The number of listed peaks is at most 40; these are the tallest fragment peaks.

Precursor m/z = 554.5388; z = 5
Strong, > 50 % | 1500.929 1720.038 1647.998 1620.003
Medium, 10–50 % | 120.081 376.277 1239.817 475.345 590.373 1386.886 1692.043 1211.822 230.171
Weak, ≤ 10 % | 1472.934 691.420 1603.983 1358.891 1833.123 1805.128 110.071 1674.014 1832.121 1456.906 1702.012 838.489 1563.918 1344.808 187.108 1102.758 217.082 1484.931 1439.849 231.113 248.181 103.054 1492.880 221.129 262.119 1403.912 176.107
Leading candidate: [TMT6plex]-K[TMT6plex]K[TMT6plex]GTHFNFAIVFTDVK[TMT6plex] (0.99)
Mods: a TMT 6/10/11-plex tag on the N-terminus, a TMT 6/10/11-plex tag on K1, a TMT 6/10/11-plex tag on K2 and a TMT 6/10/11-plex tag on K16 | Elemental formula: C120[13C]16H214N26[15N]4O30 | Intensity explained: 75% | Backbone bonds with an ion: 11 of 15 | Protein: Histone deacetylase complex subunit SAP18 (SAP18, O00422) | Organism: Homo sapiens | Observed mass: 2767.658 Da
Ions assigned: 376.277 [y1], 475.345 [y2], 590.373 [y3], 691.420 [y4], 838.489 [y5], 1102.758 [b4], 1239.817 [b5], 1386.886 [b6], 1500.929 [b7], 1647.998 [b8], 1832.121 [b10], 1702.012 [b9-NH3], 1211.822 [a5], 1358.891 [a6], 1472.934 [a7], 1620.003 [a8], 217.082 [int(TD)], 262.119 [int(FN)], 110.071 [imm. H], 120.081 [imm. F], 230.171 [cleaved tag], 1833.123 [b10 isotope]

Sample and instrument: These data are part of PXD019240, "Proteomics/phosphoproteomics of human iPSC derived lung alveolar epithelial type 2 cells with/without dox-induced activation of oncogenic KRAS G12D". Source species: Homo sapiens. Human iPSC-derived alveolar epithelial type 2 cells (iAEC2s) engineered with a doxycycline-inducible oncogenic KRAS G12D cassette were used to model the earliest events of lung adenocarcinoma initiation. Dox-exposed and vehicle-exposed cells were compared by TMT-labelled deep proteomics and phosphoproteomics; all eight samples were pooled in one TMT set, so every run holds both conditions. The sample: strain: iPSC line with NKX2-1 GFP and SFTPC tdTomato reporters; material: iPSC-derived alveolar epithelial type 2 cells; genotype: doxycycline-inducible KRAS G12D in AAVS1; extract: whole proteome; tmt mix: doxycycline vs vehicle. The digestion used trypsin. Run on Q Exactive HF-X. Charge deconvolution was applied to those fragments whose charge was readable.